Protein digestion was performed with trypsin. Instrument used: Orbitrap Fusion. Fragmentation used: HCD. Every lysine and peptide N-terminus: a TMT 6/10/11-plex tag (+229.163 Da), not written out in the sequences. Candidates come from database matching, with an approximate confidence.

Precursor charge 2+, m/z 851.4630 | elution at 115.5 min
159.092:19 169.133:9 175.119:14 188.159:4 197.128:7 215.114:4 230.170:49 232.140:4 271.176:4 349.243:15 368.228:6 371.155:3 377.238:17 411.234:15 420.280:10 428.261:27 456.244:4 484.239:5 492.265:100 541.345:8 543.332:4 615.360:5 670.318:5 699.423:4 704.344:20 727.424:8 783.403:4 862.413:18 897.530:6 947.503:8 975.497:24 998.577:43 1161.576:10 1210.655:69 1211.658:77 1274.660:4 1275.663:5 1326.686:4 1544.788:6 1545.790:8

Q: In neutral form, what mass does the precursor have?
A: 1700.911 Da; that is (m/z − 1.00728) times 2.

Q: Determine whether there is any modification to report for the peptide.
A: Negative.

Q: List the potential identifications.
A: FDPDTGIWLPVGR
Confidence in the match: 99%

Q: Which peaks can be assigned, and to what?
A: {"159.092": "imm(W)", "169.133": "int PV-CO", "175.119": "y_1", "197.128": "int PV", "215.114": "y_2-NH3", "230.170": "tag ion", "232.140": "y_2", "349.243": "a_1", "371.155": "int PDTG", "377.238": "b_1", "411.234": "y_4-NH3", "428.261": "y_4", "484.239": "int PDTGI", "492.265": "b_2", "541.345": "y_5", "670.318": "int PDTGIW", "704.344": "b_4", "727.424": "y_6", "862.413": "b_6", "897.530": "y_8", "947.503": "a_7", "975.497": "b_7", "998.577": "y_9", "1161.576": "b_8", "1210.655": "y_11", "1211.658": "y_11 M+1", "1274.660": "b_9", "1275.663": "b_9 M+1"}

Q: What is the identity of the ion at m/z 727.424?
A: Ion y_6 is the peak at m/z 727.424: the last 6 residues (WLPVGR), charge 1+.

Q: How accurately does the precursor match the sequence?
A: The error is +1.5 ppm, given a calculated m/z of 851.4617.

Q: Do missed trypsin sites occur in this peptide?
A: No site was missed.